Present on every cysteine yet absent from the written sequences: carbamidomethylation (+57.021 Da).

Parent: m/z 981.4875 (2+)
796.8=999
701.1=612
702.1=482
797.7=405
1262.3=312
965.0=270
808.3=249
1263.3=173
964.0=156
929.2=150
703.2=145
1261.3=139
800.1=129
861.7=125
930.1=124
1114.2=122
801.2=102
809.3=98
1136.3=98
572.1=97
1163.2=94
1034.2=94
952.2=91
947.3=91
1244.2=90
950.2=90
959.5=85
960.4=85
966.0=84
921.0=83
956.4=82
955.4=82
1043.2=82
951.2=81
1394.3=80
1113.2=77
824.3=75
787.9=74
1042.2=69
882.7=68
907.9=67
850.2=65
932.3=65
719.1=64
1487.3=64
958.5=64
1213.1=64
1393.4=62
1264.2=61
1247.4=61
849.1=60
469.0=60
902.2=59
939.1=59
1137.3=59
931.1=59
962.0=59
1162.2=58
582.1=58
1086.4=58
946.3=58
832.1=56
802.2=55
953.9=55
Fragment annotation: 701.1 y6 | 800.1 y7 +V | 929.2 y8 +E | 1042.2 y9 +I | 849.1 b7 | 1162.2 b10 +AIE | 1261.3 b11 +V | 902.2 b8-H2O
Ranked matches:
* DLSCPLYAIEVPSEVNR | low
Neutral mass: 1960.960 Da

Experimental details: The protease here was trypsin. Fragmentation used: CID. Fragment tolerance: 0.5 m/z.